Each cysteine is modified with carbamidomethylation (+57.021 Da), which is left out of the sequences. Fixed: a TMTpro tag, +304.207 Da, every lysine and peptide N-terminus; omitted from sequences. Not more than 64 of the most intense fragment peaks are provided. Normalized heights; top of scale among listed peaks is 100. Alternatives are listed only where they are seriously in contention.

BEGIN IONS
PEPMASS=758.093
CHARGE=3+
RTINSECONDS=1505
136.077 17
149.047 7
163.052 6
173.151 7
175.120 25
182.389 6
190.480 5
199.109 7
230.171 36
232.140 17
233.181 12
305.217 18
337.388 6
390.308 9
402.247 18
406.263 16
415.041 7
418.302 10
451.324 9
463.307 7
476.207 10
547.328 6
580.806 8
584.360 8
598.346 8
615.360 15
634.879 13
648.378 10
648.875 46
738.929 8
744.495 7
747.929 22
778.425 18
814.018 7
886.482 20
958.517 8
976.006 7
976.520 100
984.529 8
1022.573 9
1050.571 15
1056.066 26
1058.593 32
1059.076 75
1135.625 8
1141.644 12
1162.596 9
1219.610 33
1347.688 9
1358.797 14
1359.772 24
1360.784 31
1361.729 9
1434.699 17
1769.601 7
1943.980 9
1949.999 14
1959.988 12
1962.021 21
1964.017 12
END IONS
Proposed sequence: TKSQGGEPTYNVAVGR, firm
Share of listed intensity explained: 46% | Bonds covered: 13 of 15 | Source protein: Profilin-2 (Pfn2, Q9JJV2) | Location: 90-105 | Neutral mass: 2271.257 Da | Residues the ladder does not order: P8-T9, A13-V14
Peak labels: 136.08: imm(Y), 175.12: y1, 199.11: internal-PT, 232.14: y2, 305.22: whole tag, 402.25: y4, 406.26: b1, 463.31: b3^2+, 547.33: b5-NH3^2+, 584.36: b6^2+, 615.36: y6, 648.88: b7^2+, 738.93: b9-H2O^2+, 747.93: b9^2+, 778.43: y7, 886.48: b11^2+, 958.52: y9-H2O, 976.52: y9, 1162.60: y11, 1219.61: y12, 1347.69: y13, 1434.70: y14

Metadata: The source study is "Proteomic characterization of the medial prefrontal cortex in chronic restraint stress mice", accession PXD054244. Species: Mus musculus. The sample: material: medial prefrontal cortex. For digestion, trypsin was used. Data acquired on Orbitrap Fusion Lumos.